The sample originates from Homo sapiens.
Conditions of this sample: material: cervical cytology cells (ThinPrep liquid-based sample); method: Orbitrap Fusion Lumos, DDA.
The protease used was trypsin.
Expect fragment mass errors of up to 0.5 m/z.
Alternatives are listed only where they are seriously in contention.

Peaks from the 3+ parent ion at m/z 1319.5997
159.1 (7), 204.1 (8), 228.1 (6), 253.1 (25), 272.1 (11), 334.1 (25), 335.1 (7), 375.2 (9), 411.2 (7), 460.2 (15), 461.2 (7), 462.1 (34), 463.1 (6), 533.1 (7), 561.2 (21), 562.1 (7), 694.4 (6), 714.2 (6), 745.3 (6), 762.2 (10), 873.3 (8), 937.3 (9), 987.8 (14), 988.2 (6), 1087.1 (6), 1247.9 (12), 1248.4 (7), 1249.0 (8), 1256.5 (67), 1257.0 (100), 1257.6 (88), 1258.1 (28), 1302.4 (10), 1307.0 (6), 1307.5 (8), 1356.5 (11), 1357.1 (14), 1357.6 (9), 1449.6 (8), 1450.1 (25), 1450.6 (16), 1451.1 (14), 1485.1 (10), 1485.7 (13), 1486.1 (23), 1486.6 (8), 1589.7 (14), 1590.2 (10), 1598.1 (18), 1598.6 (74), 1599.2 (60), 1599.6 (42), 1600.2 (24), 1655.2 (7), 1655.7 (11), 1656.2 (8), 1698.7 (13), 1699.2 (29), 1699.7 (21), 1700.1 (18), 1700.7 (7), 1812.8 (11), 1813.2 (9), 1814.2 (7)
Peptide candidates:
* WM[+15.9949]QVSNPEAGETVPGGQAQTGASTESGRQEWSSTHPR - probable, 90%
Elemental formula: C164H250N52O61S
Calculated monoisotopic mass: 3955.7780 Da
Backbone bonds with an ion: 14 of 36
Protein: Cornulin (CRNN, Q9UBG3)
Position in protein: 387-423
Taxon: Homo sapiens
Stretches of unproven order: P7-E8, G10-E11, T12-V13, P14-Q17, A18-Q19, G21-H35, P36-R37
Marked peaks: 272.1 [y2] | 334.1 [b2] | 462.1 [b3] | 463.1 [b3 iso1] | 561.2 [b4] | 562.1 [b4 iso1] | 745.3 [b6-NH3] | 762.2 [b6] | 937.3 [y17++] | 987.8 [y18++] | 988.2 [b8] | 1087.1 [y20++] | 1247.9 [y24-H2O++ or y24-NH3++] | 1257.0 [y24++] | 1257.6 [y36+++] | 1357.1 [y26++] | 1450.1 [y28++] | 1485.7 [y29++] | 1589.7 [y31-NH3++ or y31-H2O++] | 1598.6 [y31++] | 1655.7 [y32++] | 1699.2 [y33++] | 1812.8 [y35++]